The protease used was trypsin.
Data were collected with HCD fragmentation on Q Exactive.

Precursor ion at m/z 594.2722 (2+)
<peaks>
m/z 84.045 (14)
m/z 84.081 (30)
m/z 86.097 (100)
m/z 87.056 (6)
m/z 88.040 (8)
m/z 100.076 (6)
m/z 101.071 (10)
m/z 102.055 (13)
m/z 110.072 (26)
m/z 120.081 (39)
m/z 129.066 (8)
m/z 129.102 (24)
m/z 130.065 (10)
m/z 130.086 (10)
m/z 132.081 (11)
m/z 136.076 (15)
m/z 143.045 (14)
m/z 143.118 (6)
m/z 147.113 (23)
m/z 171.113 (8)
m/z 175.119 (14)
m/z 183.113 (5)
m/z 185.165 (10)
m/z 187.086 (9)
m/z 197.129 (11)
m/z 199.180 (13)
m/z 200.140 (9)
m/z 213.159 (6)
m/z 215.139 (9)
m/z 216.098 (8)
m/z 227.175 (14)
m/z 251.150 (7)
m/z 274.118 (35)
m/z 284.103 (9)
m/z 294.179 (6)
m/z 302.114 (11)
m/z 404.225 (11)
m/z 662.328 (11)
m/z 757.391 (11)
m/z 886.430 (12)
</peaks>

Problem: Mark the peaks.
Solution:
imm(E-H2O): 84.05
imm(K-NH3): 84.08
a(1): 88.04
imm(Q): 101.07
imm(E): 102.06
imm(F): 120.08
y(1)-H2O: 129.10
y(1)-NH3: 130.09
y(1): 147.11
a(2): 274.12
b(2)-H2O: 284.10
y(2): 294.18
b(2): 302.11
y(6): 757.39
y(7): 886.43

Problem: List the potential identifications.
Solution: DWESQFTFK
Certainty: very strong

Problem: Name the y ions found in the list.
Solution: y1, y2, y6 and y7.

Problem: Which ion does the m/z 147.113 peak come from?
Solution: For m/z 147.113, the assignment is y(1): the last residue (K), charge 1+.

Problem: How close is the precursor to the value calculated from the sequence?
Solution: Referenced to the computed m/z of 594.2720, the error is +0.3 ppm.